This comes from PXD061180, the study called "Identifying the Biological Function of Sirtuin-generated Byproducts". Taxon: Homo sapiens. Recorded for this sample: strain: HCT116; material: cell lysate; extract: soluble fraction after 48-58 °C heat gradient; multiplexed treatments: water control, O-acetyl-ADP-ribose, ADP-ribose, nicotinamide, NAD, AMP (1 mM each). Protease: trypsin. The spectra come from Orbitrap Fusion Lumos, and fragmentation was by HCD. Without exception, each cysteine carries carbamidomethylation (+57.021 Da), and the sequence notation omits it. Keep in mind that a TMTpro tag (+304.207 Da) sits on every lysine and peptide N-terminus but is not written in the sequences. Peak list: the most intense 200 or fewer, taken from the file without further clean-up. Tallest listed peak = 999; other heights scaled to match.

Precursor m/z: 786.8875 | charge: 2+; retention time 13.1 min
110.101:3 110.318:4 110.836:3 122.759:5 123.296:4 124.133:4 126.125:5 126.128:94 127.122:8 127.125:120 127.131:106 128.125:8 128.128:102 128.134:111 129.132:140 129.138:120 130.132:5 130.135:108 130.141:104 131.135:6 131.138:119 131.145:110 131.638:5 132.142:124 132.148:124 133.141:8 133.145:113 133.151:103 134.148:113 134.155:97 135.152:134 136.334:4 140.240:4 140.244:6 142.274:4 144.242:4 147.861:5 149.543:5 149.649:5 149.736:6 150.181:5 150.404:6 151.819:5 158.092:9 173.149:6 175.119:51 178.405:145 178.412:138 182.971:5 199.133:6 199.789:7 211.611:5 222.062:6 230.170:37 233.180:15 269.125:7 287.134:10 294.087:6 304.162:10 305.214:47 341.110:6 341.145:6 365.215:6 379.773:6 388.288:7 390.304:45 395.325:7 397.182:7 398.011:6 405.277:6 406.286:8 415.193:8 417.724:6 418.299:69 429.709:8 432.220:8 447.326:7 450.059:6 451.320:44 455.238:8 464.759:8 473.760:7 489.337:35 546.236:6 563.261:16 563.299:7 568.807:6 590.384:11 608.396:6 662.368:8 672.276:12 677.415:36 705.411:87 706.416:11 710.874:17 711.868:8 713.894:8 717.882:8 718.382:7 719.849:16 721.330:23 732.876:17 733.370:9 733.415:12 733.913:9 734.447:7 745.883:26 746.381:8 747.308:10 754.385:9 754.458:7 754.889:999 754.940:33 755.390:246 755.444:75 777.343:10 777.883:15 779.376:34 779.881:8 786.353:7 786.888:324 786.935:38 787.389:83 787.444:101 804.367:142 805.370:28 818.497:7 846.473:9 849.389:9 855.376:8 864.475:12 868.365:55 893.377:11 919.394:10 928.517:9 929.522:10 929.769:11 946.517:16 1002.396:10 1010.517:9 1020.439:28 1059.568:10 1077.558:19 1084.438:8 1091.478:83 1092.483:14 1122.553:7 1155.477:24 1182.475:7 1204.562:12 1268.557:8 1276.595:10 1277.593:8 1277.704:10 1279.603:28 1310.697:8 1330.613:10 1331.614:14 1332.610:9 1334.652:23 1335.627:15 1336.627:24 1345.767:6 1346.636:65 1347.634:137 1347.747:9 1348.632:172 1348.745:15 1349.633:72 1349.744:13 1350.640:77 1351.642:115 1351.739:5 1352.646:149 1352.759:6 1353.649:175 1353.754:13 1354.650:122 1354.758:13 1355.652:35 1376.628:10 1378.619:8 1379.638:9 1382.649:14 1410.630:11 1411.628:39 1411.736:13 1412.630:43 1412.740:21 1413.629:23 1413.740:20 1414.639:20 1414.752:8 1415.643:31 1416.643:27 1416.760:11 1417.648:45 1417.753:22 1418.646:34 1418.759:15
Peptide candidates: {"LATDM[+15.9949]GTMQER": 0.85}
Bond coverage: 9 of 10
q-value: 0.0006
Protein match: ATP synthase F(1) complex subunit beta, mitochondrial (ATP5F1B, P06576)
Residues: 335-345
Cleavage: one end was not made by the enzyme
Order not fixed by the main ion series: G6-T7
Identified fragments: precursor-CH4SO^2 754.89, precursor^2 786.89, precursor-CH4SO^2 isotope 755.39, y7-CH4SO 804.37, tag reporter 129.13, tag reporter 135.15, tag reporter 132.15, tag reporter 132.14, tag reporter 129.14, tag reporter 127.13, tag reporter 131.14, tag reporter 134.15, tag reporter 133.15, tag reporter 128.13, tag reporter 131.15, tag reporter 130.14, tag reporter 127.13, tag reporter 130.14, tag reporter 133.15, tag reporter 128.13, tag reporter 134.16, tag reporter 126.13, b4 705.41, precursor^2 isotope 787.39, y10-CH4SO 1091.48, b1 418.30, y7 868.37, y1 175.12, cleaved tag 305.21, a1 390.30, a4 677.42, b2 489.34, y9-CH4SO 1020.44, y7-CH4SO isotope 805.37, y10 1155.48, y6 721.33, b10-CH4SO 1334.65, b8-CH4SO 1077.56, b7-CH4SO 946.52, y4 563.26, precursor-H2O^2 777.88, y10-CH4SO isotope 1092.48, b4 isotope 706.42, b3 590.38, y2 304.16, y8-CH4SO 919.39, y2-NH3 287.13, y1-NH3 158.09, b7 1010.52, y3-NH3 415.19, y9 1084.44, tag reporter 133.14, y3 432.22, tag reporter 127.12, tag reporter 128.13, tag reporter 131.14, y4-NH3 546.24, tag reporter 130.13, tag reporter 126.13